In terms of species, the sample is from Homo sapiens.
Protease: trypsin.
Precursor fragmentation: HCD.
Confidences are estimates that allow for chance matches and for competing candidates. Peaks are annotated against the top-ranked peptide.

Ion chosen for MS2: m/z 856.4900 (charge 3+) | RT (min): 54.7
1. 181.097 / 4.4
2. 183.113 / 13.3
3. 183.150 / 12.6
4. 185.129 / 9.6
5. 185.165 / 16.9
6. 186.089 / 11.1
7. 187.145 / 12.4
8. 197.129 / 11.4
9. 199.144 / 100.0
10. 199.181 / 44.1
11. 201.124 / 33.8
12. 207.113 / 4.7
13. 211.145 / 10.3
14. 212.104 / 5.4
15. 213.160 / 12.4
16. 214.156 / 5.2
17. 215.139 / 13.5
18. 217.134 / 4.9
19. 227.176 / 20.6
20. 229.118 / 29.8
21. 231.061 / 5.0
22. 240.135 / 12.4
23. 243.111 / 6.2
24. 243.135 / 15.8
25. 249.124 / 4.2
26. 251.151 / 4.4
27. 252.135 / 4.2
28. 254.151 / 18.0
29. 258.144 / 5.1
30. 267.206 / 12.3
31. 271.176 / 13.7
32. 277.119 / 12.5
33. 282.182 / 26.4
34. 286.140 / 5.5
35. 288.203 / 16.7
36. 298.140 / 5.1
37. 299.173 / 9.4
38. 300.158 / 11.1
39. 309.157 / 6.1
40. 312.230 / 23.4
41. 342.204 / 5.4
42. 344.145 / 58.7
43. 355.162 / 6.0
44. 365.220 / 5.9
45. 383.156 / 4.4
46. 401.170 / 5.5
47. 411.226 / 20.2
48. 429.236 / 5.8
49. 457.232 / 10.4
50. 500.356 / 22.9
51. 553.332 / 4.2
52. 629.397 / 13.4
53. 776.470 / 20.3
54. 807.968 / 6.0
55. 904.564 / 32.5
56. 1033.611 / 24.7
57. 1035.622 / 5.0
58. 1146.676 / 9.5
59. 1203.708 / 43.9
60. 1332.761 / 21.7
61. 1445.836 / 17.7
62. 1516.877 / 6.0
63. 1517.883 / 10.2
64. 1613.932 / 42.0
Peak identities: 288.203 y2 +LR | 500.356 y4 +LV | 629.397 y5 +E | 776.470 y6 +F | 904.564 y7 +K | 1033.611 y8 +E | 1146.676 y9 +I | 1203.708 y10 +G | 1332.761 y11 +E | 1445.836 y12 +L | 1516.877 y13 +A | 1613.932 y14 +P | 199.144 b2 +VV | 312.230 b3 +I | 271.176 y2-NH3 | 185.129 internal-AL | 185.165 internal-VI-CO | 186.089 internal-GQ | 199.181 internal-IL-CO | 201.124 internal-LD-CO | 213.160 internal-VI | 215.139 internal-LE-CO | 227.176 internal-IL | 229.118 internal-LD | 231.061 internal-DD | 240.135 internal-EK-H2O | 243.135 internal-LE | 249.124 internal-FE-CO | 258.144 internal-EK | 277.119 internal-FE | 282.182 internal-PAL | 286.140 internal-DLG | 299.173 internal-LGQ | 300.158 internal-LEG | 342.204 internal-ILD | 344.145 internal-LDD | 401.170 internal-DDLG | 411.226 internal-PALE | 457.232 internal-ILDD | 1517.883 y13+i
Best match: VVILDDLGQPALEGIEKFELVLR via the M+1 peak (prob. 90%)
Share of listed intensity explained: 82%; Taxon: Homo sapiens; Neutral mass: 2566.448 Da (M+1 peak)